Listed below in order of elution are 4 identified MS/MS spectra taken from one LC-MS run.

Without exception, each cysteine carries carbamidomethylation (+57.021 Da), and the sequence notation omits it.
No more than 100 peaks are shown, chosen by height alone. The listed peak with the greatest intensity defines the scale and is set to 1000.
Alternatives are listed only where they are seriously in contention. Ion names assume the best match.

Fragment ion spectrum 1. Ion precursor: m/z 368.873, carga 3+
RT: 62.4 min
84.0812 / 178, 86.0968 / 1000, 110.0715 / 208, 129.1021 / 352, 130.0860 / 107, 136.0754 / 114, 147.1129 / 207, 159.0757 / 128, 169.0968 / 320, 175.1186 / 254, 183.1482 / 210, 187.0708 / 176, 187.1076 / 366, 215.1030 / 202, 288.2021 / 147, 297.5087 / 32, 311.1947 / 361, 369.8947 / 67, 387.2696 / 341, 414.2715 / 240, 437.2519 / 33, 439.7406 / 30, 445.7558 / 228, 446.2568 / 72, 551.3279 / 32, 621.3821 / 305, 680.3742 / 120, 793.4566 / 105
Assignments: 147.1129 y1, 414.2715 y4, 551.3279 y5, 680.3742 y6, 793.4566 y7, 445.7558 y8^2+, 297.5087 y8^3+, 215.1030 b2, 129.1021 y1-H2O, 130.0860 y1-NH3, 187.1076 a2, 169.0968 int. PA, 84.0812 imm(K-NH3), 86.0968 imm(L/I), 110.0715 imm(H), 446.2568 y8^2+ 13C
Top candidate: VDPLEHPAVK
Confidence in the match: 99%

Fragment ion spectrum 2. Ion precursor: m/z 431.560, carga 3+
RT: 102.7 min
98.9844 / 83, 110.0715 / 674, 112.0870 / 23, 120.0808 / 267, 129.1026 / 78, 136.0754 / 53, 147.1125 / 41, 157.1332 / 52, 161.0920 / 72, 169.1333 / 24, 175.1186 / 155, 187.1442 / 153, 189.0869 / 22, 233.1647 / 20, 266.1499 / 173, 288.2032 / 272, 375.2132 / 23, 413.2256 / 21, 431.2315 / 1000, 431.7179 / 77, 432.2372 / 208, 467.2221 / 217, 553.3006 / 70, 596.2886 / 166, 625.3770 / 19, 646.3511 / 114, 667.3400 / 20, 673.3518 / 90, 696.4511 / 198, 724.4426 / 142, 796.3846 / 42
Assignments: 175.1186 y1, 467.2221 y3, 667.3400 y5, 796.3846 y6, 233.1647 a2, 110.0715 imm(H), 112.0870 imm(R-NH3), 120.0808 imm(F), 136.0754 imm(Y)
Top candidate: LFVHESIYER
Confidence in the match: 90%

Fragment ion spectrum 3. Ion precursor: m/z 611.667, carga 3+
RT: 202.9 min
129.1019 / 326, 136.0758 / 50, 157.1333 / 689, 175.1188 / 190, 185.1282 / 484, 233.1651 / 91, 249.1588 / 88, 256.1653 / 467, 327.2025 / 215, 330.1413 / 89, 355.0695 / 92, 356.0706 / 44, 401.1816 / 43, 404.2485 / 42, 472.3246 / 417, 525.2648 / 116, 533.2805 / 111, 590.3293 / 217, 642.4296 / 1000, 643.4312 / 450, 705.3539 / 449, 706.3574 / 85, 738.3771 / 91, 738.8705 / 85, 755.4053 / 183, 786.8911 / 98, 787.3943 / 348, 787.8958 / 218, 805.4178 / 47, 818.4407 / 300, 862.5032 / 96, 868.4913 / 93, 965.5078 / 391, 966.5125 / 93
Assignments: 404.2485 y4, 590.3293 y5, 705.3539 y6, 818.4407 y7, 965.5078 y8, 755.4053 b8, 868.4913 b9, 129.1019 y1-H2O, 738.3771 b8-NH3, 706.3574 y6 13C, 966.5125 y8 13C
Top candidate: VKDINGAGIFLDWGLSK
Confidence in the match: 90%

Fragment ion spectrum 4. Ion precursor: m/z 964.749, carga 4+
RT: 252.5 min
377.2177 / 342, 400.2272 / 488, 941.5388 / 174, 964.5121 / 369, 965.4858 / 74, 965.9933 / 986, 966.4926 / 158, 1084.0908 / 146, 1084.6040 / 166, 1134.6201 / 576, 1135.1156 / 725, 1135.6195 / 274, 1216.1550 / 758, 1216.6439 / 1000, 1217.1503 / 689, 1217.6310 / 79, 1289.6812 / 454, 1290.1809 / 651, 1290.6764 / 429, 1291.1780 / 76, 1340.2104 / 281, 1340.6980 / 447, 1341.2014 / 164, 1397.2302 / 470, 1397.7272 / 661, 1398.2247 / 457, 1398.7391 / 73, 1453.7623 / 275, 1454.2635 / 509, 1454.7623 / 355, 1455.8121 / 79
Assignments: 400.2272 y3, 941.5388 y8, 1455.8121 y13, 1084.0908 y19^2+, 1134.6201 y20^2+, 1216.1550 y21^2+, 1289.6812 y22^2+, 1340.2104 y23^2+, 1397.2302 y24^2+, 1453.7623 y25^2+, 1135.1156 y20^2+ 13C, 1135.6195 y20^2+ 13C2, 1290.1809 y22^2+ 13C, 1290.6764 y22^2+ 13C2, 1291.1780 y22^2+ 13C3, 1397.7272 y24^2+ 13C, 1398.2247 y24^2+ 13C2, 1454.2635 y25^2+ 13C, 1454.7623 y25^2+ 13C2
Top candidate: ALGYSTEEVLNTFYTTNVFHISGEKLSLELVPQR
Confidence in the match: 90%

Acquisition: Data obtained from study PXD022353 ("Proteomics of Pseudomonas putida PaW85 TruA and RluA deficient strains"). The origin of the sample is Pseudomonas putida KT2440. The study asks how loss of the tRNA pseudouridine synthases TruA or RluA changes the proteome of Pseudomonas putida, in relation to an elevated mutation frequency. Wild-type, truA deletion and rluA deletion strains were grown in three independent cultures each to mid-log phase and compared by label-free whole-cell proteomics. Conditions of this sample: strain: PaW85 (KT2440 isogenic); material: whole cells; genotype: truA deletion; medium: M9 glucose + casamino acids; time: mid-log phase. The digesting enzyme was trypsin. The spectra were recorded on LTQ Orbitrap XL.